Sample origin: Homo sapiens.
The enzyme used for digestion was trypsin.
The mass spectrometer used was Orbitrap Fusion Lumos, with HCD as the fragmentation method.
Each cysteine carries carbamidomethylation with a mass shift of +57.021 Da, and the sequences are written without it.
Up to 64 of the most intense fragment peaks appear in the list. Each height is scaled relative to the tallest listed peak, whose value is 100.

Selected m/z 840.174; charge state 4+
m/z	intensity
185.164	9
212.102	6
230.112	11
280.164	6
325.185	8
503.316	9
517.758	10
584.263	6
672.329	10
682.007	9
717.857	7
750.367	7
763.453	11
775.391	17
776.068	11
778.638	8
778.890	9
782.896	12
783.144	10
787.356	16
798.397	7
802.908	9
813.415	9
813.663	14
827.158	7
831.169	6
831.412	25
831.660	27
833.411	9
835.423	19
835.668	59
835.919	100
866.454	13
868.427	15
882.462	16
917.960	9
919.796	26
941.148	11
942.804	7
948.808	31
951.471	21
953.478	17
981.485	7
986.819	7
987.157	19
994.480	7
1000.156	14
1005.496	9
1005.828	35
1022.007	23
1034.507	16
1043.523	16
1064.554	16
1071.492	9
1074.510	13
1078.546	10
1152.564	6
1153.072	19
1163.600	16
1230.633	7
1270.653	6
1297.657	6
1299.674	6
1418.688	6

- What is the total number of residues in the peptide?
  It has 32 residues.

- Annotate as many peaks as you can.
  503.316 is y5; 951.471 is y9; 1064.554 is y10 +L; 775.391 is y14²⁺; 868.427 is y16²⁺ +AN[+0.9840]; 917.960 is y17²⁺ +V; 953.478 is y18²⁺ +A; 1022.007 is y19²⁺ +H; 1078.546 is y20²⁺ +I; 1163.600 is y22²⁺ +GL; 776.068 is y22³⁺; 1270.653 is y24²⁺ +TI; 866.454 is y25³⁺ +G; 919.796 is y26³⁺ +C; 948.808 is y27³⁺ +S; 986.819 is y28³⁺ +N; 1005.828 is y29³⁺ +G; 1043.523 is y30³⁺ +I; 782.896 is y30⁴⁺; 230.112 is b2 +QT; 212.102 is b2-H2O; 325.185 is b3-H2O; 584.263 is b6-NH3; 1071.492 is b11-H2O; 1297.657 is b13-H2O; 717.857 is b14-H2O²⁺; 802.908 is b16-H2O²⁺; 1074.510 is b21-H2O²⁺; 835.668 is prec-H2O⁴⁺; 835.919 is prec-NH3⁴⁺; 783.144 is y30⁴⁺ 13C; 987.157 is y28³⁺ 13C

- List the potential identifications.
  QTIGNSCGTIGLIHAVAN[+0.9840]NQDKLGFEDGSVLK (prob. 0.85); QTIGNSCGTIGLIHAVANN[+0.9840]QDKLGFEDGSVLK (prob. 0.10)